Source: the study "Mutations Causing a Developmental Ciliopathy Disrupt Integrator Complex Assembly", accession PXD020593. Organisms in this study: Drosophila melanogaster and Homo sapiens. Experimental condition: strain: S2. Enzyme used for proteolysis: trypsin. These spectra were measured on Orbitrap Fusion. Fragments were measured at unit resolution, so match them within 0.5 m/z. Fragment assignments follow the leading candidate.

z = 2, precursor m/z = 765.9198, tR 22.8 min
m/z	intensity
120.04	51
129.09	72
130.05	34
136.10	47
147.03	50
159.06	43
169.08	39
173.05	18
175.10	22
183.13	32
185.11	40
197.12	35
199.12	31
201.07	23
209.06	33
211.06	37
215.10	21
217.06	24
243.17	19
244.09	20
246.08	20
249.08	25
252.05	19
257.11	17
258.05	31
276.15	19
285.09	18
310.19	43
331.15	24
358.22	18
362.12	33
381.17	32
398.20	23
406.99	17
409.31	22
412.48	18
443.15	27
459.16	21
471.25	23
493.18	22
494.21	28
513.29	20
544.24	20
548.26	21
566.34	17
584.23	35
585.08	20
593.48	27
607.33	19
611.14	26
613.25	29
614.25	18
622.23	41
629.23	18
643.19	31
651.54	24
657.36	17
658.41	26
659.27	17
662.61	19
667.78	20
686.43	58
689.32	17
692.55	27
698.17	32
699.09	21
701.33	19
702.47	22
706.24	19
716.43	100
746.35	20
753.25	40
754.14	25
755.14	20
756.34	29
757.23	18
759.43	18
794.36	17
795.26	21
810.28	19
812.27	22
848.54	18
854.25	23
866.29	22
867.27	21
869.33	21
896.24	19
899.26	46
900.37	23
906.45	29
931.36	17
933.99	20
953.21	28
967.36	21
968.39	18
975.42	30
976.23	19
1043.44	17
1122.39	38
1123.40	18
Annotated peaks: y_12 2+ at 716.43; y_1-H2O at 129.09; Imm-F at 120.04; y_1 at 147.03; Imm-Y at 136.10; b_3 at 310.19; y_5 at 622.23; a_2 at 169.08; y_9 at 1122.39; b_2 at 197.12; y_7 at 906.45; b_4 at 409.31; y_4 at 459.16; y_2 at 246.08; b_6-H2O at 607.33; y_9 13C at 1123.40; y_6 at 759.43
ID: VPLVSEFHYNVVK (prob. 99%)
Mods: none; Explained intensity: 25%; Bonds covered: 10 of 12; Source protein: Ribonucleoside-diphosphate reductase large subunit (RnrL, P48591); Residues: 124-136